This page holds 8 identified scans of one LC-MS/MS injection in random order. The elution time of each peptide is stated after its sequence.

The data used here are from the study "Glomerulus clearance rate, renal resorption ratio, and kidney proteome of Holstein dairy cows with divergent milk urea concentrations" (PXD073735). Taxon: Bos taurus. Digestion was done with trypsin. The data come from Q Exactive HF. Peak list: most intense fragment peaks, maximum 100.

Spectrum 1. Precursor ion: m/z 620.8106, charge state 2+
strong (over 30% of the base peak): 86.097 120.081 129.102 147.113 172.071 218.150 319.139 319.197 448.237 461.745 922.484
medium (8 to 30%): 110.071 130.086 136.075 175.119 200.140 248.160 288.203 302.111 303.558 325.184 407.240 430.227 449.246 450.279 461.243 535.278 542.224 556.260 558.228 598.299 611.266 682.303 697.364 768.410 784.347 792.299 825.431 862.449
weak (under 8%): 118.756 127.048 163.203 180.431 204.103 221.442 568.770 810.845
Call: NGFPGAVHSGAAR (very strong)
Explained peaks:
y1	175.119
y5	461.243
y6	598.299
y8	768.410
y9	825.431
y10	922.484
y10++	461.745
y11++	535.278
b2	172.071
b3	319.139
b3-NH3	302.111
PGAV internal	325.184
imm. H	110.071
imm. F	120.081
RT (min): 28.3

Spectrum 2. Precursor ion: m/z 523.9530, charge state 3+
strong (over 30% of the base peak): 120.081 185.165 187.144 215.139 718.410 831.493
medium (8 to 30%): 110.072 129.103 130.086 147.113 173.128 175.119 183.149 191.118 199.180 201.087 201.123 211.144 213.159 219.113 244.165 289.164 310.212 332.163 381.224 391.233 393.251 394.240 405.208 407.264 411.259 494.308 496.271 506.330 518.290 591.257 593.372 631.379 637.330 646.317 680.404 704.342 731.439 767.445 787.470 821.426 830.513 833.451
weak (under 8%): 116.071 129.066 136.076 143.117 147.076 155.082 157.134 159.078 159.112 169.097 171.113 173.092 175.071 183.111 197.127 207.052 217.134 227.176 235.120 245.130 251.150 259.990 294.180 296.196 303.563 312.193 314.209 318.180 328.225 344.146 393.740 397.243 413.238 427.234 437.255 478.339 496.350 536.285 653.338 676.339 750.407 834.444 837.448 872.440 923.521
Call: LPFSAMGVSSVIHPK (very strong)
Explained peaks:
y1	147.113
y2	244.165
y3	381.224
y3++	191.118
y4	494.308
y5	593.372
y6	680.404
y7	767.445
y9	923.521
b2	211.144
b7	704.342
y1-H2O	129.103
y1-NH3	130.086
y7-NH3	750.407
b4-H2O	427.234
b9-H2O	872.440
a2	183.149
PFS internal	332.163
PFSAMG internal	591.257
imm. H	110.072
imm. F	120.081
Likely also present: TLISILTER [z=2] - y1 175.119, b2 215.139, b3 328.225, y3 405.208, y4 518.290, y5 631.379, y6 718.410, y7 831.493
RT (min): 78.7

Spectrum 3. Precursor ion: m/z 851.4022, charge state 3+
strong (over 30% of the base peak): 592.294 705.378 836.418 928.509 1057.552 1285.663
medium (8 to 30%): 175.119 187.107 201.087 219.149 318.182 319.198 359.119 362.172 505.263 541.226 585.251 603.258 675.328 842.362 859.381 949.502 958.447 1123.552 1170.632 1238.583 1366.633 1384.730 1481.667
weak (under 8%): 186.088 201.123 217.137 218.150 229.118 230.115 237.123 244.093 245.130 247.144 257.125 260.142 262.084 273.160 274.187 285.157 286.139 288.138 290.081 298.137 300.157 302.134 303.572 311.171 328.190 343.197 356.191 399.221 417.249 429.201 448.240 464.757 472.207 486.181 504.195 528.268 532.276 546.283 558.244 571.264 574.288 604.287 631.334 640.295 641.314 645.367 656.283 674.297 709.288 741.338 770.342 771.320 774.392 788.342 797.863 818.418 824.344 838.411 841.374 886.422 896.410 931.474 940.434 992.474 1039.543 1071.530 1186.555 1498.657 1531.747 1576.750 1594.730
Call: AETSDVANAVLDGADC(+71.04)IMLSGETAK (very strong)
Explained peaks:
y2	218.150
y3	319.198
y4	448.240
y5	505.263
y6	592.294
y7	705.378
y8	836.418
y9	949.502
y10	1123.552
y11	1238.583
y13	1366.633
y14	1481.667
y14++	741.338
y15	1594.730
b2	201.087
b3	302.134
b5	504.195
b6	603.258
b7	674.297
b8	788.342
b9	859.381
b10	958.447
b11	1071.530
b12	1186.555
y2-NH3	201.123
y6-H2O	574.288
y6-NH3++	288.138
y8-H2O	818.418
y15-H2O	1576.750
y16-H2O++	838.411
b5-H2O	486.181
b6-H2O	585.251
b7-H2O	656.283
b8-H2O	770.342
b8-NH3	771.320
b9-H2O	841.374
b9-NH3	842.362
b10-H2O	940.434
AN internal	186.088
IM-CO internal	217.137
LD internal	229.118
DGA internal	244.093
IM internal	245.130
ANA internal	257.125
DC(+71.04)-CO internal	262.084
VAN internal	285.157
DVA internal	286.139
DC(+71.04) internal	290.081
VANA internal	356.191
DGAD internal	359.119
AVLD internal	399.221
Likely also present: AVFVDLEPTVIDEVR [z=2] - y1 175.119, y2 274.187, b3 318.182, b4 417.249, b5 532.276, y8 928.509, y9 1057.552, y10 1170.632, y11 1285.663, y12 1384.730
RT (min): 82.7

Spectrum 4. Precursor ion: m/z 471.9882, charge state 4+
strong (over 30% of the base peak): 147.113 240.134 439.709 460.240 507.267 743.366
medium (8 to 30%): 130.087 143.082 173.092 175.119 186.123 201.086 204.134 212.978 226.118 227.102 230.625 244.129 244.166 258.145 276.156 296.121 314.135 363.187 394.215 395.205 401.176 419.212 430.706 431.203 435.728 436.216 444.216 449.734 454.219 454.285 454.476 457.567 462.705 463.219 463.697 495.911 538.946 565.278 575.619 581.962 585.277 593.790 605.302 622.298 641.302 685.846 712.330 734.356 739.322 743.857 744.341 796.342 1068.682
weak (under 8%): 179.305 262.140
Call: AAEKDGGDKPEAQKPSEK (very strong)
Explained peaks:
y1	147.113
y2	276.156
y3	363.187
y4	460.240
y4++	230.625
y7++	394.215
y9++	507.267
y13++	685.846
y13+++	457.567
y14++	743.366
y14+++	495.911
y17+++	605.302
b2	143.082
b12++	585.277
y1-NH3	130.087
y2-H2O	258.145
y3-H2O++	173.092
y8-H2O++	449.734
y14-H2O++	734.356
a3	244.129
PSE internal	314.135
RT (min): 9.3

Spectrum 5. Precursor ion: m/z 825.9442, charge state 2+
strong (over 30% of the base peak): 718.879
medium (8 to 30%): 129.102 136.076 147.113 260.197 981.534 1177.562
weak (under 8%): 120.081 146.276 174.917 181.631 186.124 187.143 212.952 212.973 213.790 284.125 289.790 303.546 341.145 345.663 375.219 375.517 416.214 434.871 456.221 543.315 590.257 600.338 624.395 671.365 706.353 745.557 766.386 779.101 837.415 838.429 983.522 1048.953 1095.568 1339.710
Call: LTPPFNPNVAGPADLK (very strong)
Explained peaks:
y1	147.113
y2	260.197
y3	375.219
y5	543.315
y6	600.338
y7	671.365
y10	981.534
y11	1095.568
y13	1339.710
y14++	718.879
y1-H2O	129.102
a2	187.143
PAD internal	284.125
GPAD internal	341.145
PPFN internal	456.221
imm. F	120.081
RT (min): 68.1

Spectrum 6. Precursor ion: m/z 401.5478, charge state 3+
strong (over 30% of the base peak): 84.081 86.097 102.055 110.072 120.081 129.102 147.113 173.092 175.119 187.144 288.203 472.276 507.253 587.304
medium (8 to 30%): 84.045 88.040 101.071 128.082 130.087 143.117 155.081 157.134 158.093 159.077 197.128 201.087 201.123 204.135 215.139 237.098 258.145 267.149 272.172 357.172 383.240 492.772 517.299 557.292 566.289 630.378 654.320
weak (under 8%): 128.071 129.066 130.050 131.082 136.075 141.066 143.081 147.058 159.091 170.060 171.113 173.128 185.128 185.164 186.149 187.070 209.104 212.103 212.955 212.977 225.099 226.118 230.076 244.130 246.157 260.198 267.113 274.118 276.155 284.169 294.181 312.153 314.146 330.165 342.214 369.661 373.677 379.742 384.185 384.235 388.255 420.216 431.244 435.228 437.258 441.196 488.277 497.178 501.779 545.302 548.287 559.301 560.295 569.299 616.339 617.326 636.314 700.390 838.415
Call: AEEDKLEQIK (very strong)
Explained peaks:
y1	147.113
y2	260.198
y3	388.255
y4	517.299
y5	630.378
y6++	379.742
y7++	437.258
y8++	501.779
b2	201.087
y1-H2O	129.102
y1-NH3	130.087
y8-H2O++	492.772
y9-H2O++	557.292
a2	173.092
imm. E-H2O	84.045
imm. K-NH3	84.081
imm. L/I	86.097
imm. D	88.040
imm. Q	101.071
imm. E	102.055
RT (min): 31.0

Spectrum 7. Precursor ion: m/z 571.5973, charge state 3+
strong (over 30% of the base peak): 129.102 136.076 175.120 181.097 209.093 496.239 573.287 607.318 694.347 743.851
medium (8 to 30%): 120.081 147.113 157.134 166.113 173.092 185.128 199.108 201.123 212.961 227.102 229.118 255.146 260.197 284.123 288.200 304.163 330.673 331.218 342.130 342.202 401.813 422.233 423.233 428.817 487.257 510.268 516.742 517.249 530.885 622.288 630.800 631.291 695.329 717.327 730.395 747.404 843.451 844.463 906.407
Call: EPPEDIWADDVDRR (strong)
Explained peaks:
y1	175.120
y2	331.218
y2++	166.113
y5++	330.673
y8++	516.742
y9++	573.287
y10++	630.800
y11++	695.329
y12++	743.851
b2	227.102
y10-NH3++	622.288
b2-H2O	209.093
a2	199.108
PED internal	342.130
Likely also present: YTYHINNISPSFTR [z=3] - y3 423.233, y4 510.268, y5 607.318, y6 694.347, b7 906.407
RT (min): 58.4

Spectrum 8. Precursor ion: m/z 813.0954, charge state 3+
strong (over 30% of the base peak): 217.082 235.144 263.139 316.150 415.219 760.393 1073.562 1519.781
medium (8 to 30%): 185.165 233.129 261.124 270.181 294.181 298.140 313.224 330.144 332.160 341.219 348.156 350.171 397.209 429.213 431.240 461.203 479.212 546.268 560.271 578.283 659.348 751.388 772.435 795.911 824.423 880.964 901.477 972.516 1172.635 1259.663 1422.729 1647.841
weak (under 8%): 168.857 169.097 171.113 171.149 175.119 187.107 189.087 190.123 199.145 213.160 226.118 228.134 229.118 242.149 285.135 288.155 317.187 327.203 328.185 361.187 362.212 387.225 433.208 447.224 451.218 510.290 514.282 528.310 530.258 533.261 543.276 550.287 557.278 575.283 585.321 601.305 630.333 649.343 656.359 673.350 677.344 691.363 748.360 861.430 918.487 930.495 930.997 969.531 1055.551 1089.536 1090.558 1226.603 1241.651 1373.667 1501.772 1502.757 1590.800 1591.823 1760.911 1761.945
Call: YVSEVVIGAPYSVTAELLDHFK (very strong)
Explained peaks:
y2	294.181
y3	431.240
y4	546.268
y5	659.348
y6	772.435
y7	901.477
y8	972.516
y9	1073.562
y10	1172.635
y11	1259.663
y11++	630.333
y12	1422.729
y13	1519.781
y13++	760.393
y14++	795.911
y15	1647.841
y15++	824.423
y16	1760.911
y16++	880.964
y17++	930.495
b2	263.139
b3	350.171
b4	479.212
b5	578.283
b6	677.344
b9	918.487
y9-H2O	1055.551
y11-H2O	1241.651
y13-H2O	1501.772
y13-NH3	1502.757
y13-H2O++	751.388
b3-H2O	332.160
b4-H2O	461.203
b5-H2O	560.271
a2	235.144
a4	451.218
a5	550.287
AP internal	169.097
IG internal	171.113
VV-CO internal	171.149
VI-CO internal	185.165
VS internal	187.107
SE-CO internal	189.087
VV internal	199.145
VI internal	213.160
SE internal	217.082
GAP internal	226.118
EV internal	229.118
PY-CO internal	233.129
IGA internal	242.149
PY internal	261.124
VIG internal	270.181
HF internal	285.135
SVT internal	288.155
VSE-H2O internal	298.140
VSE internal	316.150
EVV internal	328.185
PYS-H2O internal	330.144
VIGA internal	341.219
PYS internal	348.156
VSEV internal	415.219
PYSV internal	447.224
y17++ iso1	930.997
RT (min): 89.4